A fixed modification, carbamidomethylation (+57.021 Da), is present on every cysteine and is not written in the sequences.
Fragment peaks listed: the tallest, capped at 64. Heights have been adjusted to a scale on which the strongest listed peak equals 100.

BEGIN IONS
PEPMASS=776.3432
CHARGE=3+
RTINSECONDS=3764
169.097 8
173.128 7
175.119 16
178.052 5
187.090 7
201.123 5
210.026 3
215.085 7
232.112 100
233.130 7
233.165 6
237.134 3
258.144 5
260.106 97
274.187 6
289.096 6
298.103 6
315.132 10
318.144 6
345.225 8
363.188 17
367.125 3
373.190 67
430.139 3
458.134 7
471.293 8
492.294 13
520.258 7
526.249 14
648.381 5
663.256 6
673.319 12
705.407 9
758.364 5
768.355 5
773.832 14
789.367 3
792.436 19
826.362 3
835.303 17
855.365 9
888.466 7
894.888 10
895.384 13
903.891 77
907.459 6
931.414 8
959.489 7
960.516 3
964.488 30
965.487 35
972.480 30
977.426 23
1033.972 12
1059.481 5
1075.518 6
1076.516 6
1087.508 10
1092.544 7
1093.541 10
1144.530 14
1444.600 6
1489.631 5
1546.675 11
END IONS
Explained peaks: 363.188 is y3 +SEK; 526.249 is y4 +Y; 673.319 is y5 +F; 972.480 is y8 +GNK; 1087.508 is y9 +N[+0.9840]; 1144.530 is y10 +G; 1489.631 is y13 +GCQ; 1546.675 is y14 +G; 773.832 is y14^2+; 855.365 is y15^2+ +Y; 903.891 is y16^2+ +P; 977.426 is y17^2+ +F; 1033.972 is y18^2+ +L; 260.106 is b2 +CV; 373.190 is b3 +L; 520.258 is b4 +F; 258.144 is y2-H2O; 894.888 is y16-H2O^2+; 895.384 is y16-NH3^2+; 232.112 is a2; 289.096 is int CQ; 318.144 is int PYG; 663.256 is int PYGGCQ
Best match: CVLFPYGGCQGN[+0.9840]GNKFYSEK at M+1
Match confidence: 0.90
Modified residues: deamidation on N12 | Molecular formula: C103H148N26O32S2 | Matched intensity: 62% | Protein match: Protein AMBP (AMBP, P02760) | Organism: Homo sapiens | Neutral mass: 2326.008 Da (M+1 peak) | Residues the ladder does not order: C1-V2, G8-Q10, G13-K15, S18-K20

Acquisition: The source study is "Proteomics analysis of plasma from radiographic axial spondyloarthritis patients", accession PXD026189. Biological source: Homo sapiens. Sample details: material: depleted plasma; treatment: adalimumab; clinical group: axial spondyloarthritis, responder. Proteins were proteolysed with trypsin. The measurements were made on Q Exactive HF.